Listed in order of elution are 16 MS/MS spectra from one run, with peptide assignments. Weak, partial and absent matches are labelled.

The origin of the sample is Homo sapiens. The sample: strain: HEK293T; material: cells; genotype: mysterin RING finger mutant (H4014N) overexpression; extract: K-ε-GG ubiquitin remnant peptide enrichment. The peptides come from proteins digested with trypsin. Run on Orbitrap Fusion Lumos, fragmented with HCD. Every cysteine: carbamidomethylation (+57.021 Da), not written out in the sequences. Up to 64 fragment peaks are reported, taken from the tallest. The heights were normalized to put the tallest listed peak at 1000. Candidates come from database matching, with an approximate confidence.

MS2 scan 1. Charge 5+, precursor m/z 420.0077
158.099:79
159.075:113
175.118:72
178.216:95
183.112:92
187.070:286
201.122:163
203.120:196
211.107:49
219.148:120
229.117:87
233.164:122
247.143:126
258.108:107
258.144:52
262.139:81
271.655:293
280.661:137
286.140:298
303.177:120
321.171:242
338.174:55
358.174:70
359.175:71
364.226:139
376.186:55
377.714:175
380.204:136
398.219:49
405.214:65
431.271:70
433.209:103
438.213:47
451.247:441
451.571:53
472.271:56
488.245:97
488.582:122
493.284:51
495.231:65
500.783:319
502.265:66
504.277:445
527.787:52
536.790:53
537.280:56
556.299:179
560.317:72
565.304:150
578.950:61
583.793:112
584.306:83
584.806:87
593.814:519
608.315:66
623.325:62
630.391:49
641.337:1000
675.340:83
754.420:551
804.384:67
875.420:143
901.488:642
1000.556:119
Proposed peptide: MVQEAEK[+114.0429]YKAEDEKQR 0.95
Elemental formula: C87H142N26O32S
Monoisotopic mass: 2095.0004 Da
Precursor error: +0.8 ppm
Backbone bonds with an ion: 10 of 15
Measured neutral mass: 2095.002 Da
Peak identities:
175.118,y1
203.120,a2
271.655,y4-18^2
280.661,y4^2
303.177,y2
338.174,y5^2
359.175,b3
431.271,y3
438.213,y7^2
502.265,y8^2
560.317,y4
583.793,y9^2
675.340,y5
804.384,y6
875.420,y7

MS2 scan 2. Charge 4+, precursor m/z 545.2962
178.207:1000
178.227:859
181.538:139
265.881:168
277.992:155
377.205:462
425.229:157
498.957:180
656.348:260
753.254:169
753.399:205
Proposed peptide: IKERVEEK[+114.0429]EGIPPQQQR 0.30; alternatively IK[+114.0429]ERVEEKEGIPPQQQR 0.30; alternatively another sequence or form 0.40
Too few site-determining ions to place the modification firmly.
Measured neutral mass: 2177.156 Da
Peak identities for the first candidate:
377.205,y6^2
425.229,y7-17^2
656.348,y5
753.399,y6

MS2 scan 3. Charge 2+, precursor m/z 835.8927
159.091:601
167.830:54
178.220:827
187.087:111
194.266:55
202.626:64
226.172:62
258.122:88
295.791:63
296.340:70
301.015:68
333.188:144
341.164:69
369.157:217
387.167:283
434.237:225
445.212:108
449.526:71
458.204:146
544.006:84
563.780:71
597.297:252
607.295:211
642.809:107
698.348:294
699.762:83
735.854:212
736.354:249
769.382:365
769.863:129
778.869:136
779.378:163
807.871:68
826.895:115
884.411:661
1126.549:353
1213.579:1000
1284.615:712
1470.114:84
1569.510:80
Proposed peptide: EAWASK[+114.0429]DATYTSAR 0.99
Elemental formula: C71H107N21O26
Monoisotopic mass: 1669.7696 Da
Precursor error: +0.7 ppm
Backbone bonds with an ion: 10 of 13
Measured neutral mass: 1669.771 Da
Peak identities:
159.091,imm W
258.122,int(AW)
333.188,y3
369.157,b3-18
387.167,b3
434.237,y4
458.204,b4
563.780,y9^2
597.297,y5
607.295,y10^2
642.809,y11^2
698.348,y6
735.854,y12^2
736.354,y12^2 M+1
769.382,y7
826.895,prec-18^2
884.411,y8
1126.549,y9
1213.579,y10
1284.615,y11

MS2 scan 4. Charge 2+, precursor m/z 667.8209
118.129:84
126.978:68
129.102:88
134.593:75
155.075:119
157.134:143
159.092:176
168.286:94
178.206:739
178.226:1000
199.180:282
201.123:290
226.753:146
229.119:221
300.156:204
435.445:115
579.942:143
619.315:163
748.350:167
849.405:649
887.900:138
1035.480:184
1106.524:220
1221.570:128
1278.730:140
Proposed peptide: DIAWTEDSK[+114.0429]R 0.99
Elemental formula: C56H87N17O21
Monoisotopic mass: 1333.6262 Da
Precursor error: +0.8 ppm
Backbone bonds with an ion: 5 of 9
Measured neutral mass: 1333.627 Da
Peak identities:
159.092,imm W
201.123,a2
229.119,b2
300.156,b3
619.315,y4
748.350,y5
849.405,y6
1035.480,y7
1106.524,y8

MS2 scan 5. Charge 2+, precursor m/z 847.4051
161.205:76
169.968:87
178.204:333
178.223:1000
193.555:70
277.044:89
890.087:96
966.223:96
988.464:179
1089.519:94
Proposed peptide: TFDQLTPEESK[+114.0429]ER 0.60; alternatively another sequence or form 0.40
Measured neutral mass: 1692.796 Da
Peak identities:
988.464,y7
1089.519,y8

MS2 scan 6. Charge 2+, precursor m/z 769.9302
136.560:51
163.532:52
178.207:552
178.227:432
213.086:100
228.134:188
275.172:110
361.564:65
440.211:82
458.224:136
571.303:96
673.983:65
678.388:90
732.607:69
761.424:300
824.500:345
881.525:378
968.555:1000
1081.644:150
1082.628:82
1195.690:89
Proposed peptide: ETLNISGPPLK[+114.0429]AGK 0.90
Elemental formula: C67H115N19O22
Monoisotopic mass: 1537.8464 Da
Precursor error: -0.4 ppm
Backbone bonds with an ion: 6 of 13
Measured neutral mass: 1537.846 Da
Peak identities:
213.086,b2-18
228.134,int(LN)
275.172,y3
440.211,b4-18
458.224,b4
571.303,b5
761.424,prec-17^2
824.500,y7
881.525,y8
968.555,y9
1081.644,y10
1195.690,y11

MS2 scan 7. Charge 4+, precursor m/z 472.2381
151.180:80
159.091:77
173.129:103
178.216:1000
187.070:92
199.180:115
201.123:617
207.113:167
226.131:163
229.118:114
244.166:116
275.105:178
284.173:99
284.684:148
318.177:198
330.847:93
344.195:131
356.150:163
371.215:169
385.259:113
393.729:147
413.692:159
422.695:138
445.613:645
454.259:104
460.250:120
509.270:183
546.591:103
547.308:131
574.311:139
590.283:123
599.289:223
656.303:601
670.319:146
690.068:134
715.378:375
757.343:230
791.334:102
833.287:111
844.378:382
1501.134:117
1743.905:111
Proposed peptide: LPK[+114.0429]DFVDLSTGEDAHK 0.90
Elemental formula: C82H128N22O29
Monoisotopic mass: 1884.9218 Da
Precursor error: +0.8 ppm
Backbone bonds with an ion: 5 of 15
Measured neutral mass: 1884.923 Da
Peak identities:
284.173,y2
413.692,y8-18^2
422.695,y8^2
656.303,y6
715.378,b5
757.343,y7
844.378,y8

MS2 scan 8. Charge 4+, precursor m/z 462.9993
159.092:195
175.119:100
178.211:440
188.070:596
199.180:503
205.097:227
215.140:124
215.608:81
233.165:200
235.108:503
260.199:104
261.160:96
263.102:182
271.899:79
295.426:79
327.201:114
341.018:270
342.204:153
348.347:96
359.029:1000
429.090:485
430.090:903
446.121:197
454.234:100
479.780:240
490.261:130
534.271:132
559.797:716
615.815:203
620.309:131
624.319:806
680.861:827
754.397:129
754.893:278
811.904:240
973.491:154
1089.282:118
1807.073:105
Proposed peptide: LIDFLECGK[+114.0429]TNLRR 0.99
Elemental formula: C79H133N25O24S
Monoisotopic mass: 1847.9676 Da
Precursor error: +0.3 ppm
Backbone bonds with an ion: 7 of 13
Measured neutral mass: 1847.968 Da
Peak identities:
175.119,y1
199.180,a2
342.204,b3
454.234,y10^3
479.780,y7^2
559.797,y8^2
615.815,y9-17^2
624.319,y9^2
680.861,y10^2
754.397,y11^2
811.904,y12^2

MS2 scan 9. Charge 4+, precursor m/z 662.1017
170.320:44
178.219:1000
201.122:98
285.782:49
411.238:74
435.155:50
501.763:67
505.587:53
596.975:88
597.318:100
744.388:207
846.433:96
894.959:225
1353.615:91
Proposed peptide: KEIEPFLPPLKPDYCVK[+114.0429]QAMK 0.75; alternatively KEIEPFLPPLKPDYCVKQAMK[+114.0429] 0.05; alternatively KEIEPFLPPLK[+114.0429]PDYCVKQAMK 0.05
Too few site-determining ions to place the modification firmly.
Measured neutral mass: 2644.378 Da
Peak identities for the first candidate:
596.975,y14^3
597.318,b5
744.388,b6
846.433,y13^2
894.959,y14^2
1353.615,y10

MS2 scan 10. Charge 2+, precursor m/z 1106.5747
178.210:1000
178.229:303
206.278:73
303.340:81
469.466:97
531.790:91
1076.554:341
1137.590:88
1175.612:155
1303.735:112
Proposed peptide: VSFELFADKVPK[+114.0429]TAENFR 0.60; alternatively another sequence or form 0.40
Measured neutral mass: 2211.135 Da
Peak identities:
1076.554,y8
1175.612,y9
1303.735,y10

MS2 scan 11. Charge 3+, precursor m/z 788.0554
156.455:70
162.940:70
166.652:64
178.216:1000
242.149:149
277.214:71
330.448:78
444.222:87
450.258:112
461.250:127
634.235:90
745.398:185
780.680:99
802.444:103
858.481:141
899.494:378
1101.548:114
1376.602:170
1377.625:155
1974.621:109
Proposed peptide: GGK[+114.0429]QFILQCDSDPELVQWK 0.90
Elemental formula: C104H160N28O33S
Monoisotopic mass: 2361.1423 Da
Precursor error: +0.9 ppm
Backbone bonds with an ion: 7 of 18
Measured neutral mass: 2361.144 Da
Peak identities:
242.149,int(LQ)
444.222,y3-17
450.258,y7^2
461.250,y3
745.398,b6
802.444,y6
858.481,b7
899.494,y7
1101.548,y9
1376.602,y11

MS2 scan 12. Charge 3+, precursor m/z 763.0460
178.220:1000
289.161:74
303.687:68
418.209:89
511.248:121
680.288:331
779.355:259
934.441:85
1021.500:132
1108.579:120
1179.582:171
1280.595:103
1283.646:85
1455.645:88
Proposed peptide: KEFSPFGTITSAK[+114.0429]VMMEGGR 0.90
Elemental formula: C99H159N27O31S2
Monoisotopic mass: 2286.1137 Da
Precursor error: +1.1 ppm
Backbone bonds with an ion: 7 of 19
Measured neutral mass: 2286.116 Da
Peak identities:
289.161,y3
418.209,y4
511.248,y8^2
680.288,y6
779.355,y7
1021.500,y8
1108.579,b10
1179.582,y10
1280.595,y11

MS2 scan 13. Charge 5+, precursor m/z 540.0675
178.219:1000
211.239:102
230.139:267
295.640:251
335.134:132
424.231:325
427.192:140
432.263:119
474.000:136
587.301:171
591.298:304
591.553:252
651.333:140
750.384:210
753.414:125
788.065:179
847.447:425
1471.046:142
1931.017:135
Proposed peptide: YGNPWEK[+114.0429]SRPEFMLPVHFYGK 0.60; alternatively another sequence or form 0.40
Measured neutral mass: 2695.301 Da
Peak identities:
335.134,b3
424.231,y7^2
651.333,y5
750.384,y6
788.065,y18^3
847.447,y7

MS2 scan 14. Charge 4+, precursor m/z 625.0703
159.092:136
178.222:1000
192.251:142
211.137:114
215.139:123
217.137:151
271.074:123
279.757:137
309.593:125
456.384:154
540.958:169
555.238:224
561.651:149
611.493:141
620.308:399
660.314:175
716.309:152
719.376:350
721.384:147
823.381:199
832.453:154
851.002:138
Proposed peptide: FDHIFYTGNTAVGK[+114.0429]IVMEAAAK 0.60; alternatively another sequence or form 0.40
Measured neutral mass: 2496.252 Da
Peak identities:
620.308,y6
660.314,b5
719.376,y7
823.381,b6
832.453,y8

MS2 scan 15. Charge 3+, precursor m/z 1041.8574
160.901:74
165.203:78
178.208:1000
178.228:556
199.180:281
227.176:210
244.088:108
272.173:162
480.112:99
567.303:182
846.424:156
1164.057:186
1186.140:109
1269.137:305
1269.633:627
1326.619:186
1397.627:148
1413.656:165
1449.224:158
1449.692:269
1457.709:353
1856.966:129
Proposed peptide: LLASSDPLAQIAEDK[+114.0429]PYAELWMGTHPR 0.90
Elemental formula: C139H215N37O43S
Monoisotopic mass: 3122.5495 Da
Precursor error: +0.3 ppm
Backbone bonds with an ion: 6 of 26
Measured neutral mass: 3122.550 Da
Peak identities:
199.180,a2
227.176,b2
272.173,y2
567.303,y5
1164.057,y19^2
1269.137,y21^2
1269.633,y21^2 M+1
1457.709,y12

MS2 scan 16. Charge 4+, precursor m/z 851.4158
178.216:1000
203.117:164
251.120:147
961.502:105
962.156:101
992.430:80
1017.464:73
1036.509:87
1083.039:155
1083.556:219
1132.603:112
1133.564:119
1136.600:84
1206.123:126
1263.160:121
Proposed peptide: FMQDPMEIFVDDETK[+114.0429]LTLHGLQQYYVK 0.45; alternatively FMQDPMEIFVDDETKLTLHGLQQYYVK[+114.0429] 0.15; alternatively another sequence or form 0.40
Too few site-determining ions to place the modification firmly.
Measured neutral mass: 3401.634 Da
Peak identities for the first candidate:
251.120,a2
992.430,b8
1083.039,y17^2
1132.603,y18^2
1206.123,y19^2